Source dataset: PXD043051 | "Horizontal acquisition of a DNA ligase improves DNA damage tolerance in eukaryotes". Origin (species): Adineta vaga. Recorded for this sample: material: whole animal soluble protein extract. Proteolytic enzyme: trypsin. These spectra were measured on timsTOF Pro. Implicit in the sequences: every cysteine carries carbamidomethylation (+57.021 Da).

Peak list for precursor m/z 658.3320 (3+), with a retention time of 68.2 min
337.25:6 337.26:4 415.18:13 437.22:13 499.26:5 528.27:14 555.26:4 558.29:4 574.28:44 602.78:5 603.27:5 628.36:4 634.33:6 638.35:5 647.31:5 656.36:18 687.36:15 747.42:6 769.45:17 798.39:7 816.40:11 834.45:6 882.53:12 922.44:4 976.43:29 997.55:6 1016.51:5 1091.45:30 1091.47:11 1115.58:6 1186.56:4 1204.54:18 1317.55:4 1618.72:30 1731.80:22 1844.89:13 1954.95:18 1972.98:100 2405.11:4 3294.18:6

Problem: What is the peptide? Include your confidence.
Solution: KLLGDEILDCEIHFDR
Probability: 99%

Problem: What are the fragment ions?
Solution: 337.26 -> b3-H2O | 415.18 -> internal LGDE | 437.22 -> y3 | 574.28 -> y4 | 602.78 -> y9^2 | 638.35 -> b6-H2O | 656.36 -> b6 | 687.36 -> y5 | 769.45 -> b7 | 798.39 -> y6-H2O | 816.40 -> y6 | 882.53 -> b8 | 976.43 -> y7 | 997.55 -> b9 | 1091.45 -> y8 | 1204.54 -> y9 | 1618.72 -> y13 | 1731.80 -> y14 | 1844.89 -> y15 | 1972.98 -> precursor